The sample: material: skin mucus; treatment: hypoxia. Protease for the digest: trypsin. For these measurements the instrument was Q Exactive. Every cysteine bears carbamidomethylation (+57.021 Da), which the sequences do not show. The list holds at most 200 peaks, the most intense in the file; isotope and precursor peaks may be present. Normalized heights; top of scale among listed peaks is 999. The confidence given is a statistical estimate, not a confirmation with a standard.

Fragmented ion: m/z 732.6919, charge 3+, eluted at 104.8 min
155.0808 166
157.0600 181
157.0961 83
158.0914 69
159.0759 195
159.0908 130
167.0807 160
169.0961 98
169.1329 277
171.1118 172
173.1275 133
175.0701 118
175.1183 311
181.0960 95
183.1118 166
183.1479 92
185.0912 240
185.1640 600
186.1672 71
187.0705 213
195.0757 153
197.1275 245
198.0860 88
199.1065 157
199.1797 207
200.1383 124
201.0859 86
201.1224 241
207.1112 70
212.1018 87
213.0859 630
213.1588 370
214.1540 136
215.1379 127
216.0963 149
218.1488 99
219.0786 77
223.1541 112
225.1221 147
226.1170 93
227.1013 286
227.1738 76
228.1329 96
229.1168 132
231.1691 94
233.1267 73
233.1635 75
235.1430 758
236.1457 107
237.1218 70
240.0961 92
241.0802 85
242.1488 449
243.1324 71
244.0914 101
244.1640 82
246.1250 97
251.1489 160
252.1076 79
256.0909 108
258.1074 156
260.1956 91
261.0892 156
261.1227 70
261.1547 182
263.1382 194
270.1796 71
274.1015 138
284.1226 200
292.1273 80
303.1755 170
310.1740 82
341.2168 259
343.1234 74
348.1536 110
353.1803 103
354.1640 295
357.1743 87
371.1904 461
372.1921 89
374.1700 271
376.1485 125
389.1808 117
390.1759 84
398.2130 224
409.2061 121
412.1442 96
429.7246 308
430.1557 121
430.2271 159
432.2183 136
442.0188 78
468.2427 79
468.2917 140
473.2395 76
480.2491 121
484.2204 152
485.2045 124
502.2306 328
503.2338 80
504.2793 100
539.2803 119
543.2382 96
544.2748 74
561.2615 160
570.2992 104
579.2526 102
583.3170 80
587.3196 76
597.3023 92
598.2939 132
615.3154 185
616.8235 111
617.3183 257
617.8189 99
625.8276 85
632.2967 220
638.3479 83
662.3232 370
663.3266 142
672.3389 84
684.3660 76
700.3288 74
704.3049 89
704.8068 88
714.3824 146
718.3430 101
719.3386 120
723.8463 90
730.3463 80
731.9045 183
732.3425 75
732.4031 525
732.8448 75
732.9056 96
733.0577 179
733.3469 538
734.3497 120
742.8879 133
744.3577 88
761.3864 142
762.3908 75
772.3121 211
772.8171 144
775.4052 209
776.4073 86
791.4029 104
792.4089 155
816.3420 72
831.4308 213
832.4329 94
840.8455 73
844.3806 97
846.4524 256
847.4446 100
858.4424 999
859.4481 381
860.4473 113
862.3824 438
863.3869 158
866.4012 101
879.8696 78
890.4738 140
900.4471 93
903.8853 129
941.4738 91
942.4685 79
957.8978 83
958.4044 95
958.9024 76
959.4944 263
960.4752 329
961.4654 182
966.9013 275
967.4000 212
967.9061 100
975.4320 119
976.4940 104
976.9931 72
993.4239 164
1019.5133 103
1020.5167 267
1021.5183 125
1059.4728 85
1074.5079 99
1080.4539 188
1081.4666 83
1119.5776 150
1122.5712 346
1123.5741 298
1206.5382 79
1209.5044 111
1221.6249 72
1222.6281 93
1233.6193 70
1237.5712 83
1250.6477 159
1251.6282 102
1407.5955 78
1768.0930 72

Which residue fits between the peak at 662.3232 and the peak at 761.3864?
A residue mass of 99.0684, that of valine (V), matches the observed gap of 99.0632.

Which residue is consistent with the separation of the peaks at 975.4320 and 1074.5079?
Taking the difference yields 99.0759, in agreement with valine (V), residue mass 99.0684.

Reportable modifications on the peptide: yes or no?
No, none to report.

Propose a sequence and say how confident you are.
SSGPEFLQEVYTPVTYHNK (very strong)

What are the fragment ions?
y_2 = 261.15 | y_3 = 398.21 | y_5 = 662.32 | y_6 = 761.39 | y_7 = 858.44 | y_7++ = 429.72 | y_8 = 959.49 | y_8++ = 480.25 | y_10 = 1221.62 | b_2 = 175.07 | b_7 = 718.34 | b_9 = 975.43 | b_10 = 1074.51 | b_11 = 1237.57 | y_6-NH3 = 744.36 | y_8-H2O = 941.47 | b_2-H2O = 157.06 | b_7-H2O = 700.33 | y_7++ isotope = 430.23 | y_5 isotope = 663.33 | y_6 isotope = 762.39 | y_7 isotope = 859.45 | y_7 2nd isotope = 860.45 | y_10 isotope = 1222.63
Likely interfering peptide: AGSQVDILVESMGR (2+), giving y_1 = 175.12 | b_3 = 216.10 | y_5 = 579.25 | y_7 = 791.40 | y_9 = 1019.51